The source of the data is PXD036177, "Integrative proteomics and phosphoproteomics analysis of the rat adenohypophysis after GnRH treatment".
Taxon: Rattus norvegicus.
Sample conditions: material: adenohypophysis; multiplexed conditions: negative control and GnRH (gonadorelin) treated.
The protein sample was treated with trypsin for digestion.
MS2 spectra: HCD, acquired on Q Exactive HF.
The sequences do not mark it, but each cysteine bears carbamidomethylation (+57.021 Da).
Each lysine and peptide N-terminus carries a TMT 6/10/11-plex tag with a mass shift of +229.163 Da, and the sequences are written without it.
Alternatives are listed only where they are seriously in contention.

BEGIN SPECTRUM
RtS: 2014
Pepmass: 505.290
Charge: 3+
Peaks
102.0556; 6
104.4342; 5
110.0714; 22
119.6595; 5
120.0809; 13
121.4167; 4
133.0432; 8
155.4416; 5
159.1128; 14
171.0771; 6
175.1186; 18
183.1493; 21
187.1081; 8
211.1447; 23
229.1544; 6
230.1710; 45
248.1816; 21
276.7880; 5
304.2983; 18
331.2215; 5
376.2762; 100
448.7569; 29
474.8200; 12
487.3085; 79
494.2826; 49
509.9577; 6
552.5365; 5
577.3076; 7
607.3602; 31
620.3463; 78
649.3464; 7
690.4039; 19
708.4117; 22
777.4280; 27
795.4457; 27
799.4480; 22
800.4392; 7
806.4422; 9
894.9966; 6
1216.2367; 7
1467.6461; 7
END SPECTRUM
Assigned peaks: 102.06 is Imm-E, 159.11 is int(SV-CO), 187.11 is int(SV), 230.17 is whole tag, 331.22 is b1, 376.28 is y1, 487.31 is y2-H2O, 494.28 is b2, 607.36 is b3, 620.35 is y3, 690.40 is b4-H2O, 708.41 is b4, 777.43 is b5-H2O, 795.45 is b5, 806.44 is y5
Candidates: {"TYLTSVDEK": 0.99}
Neutral mass: 1512.848 Da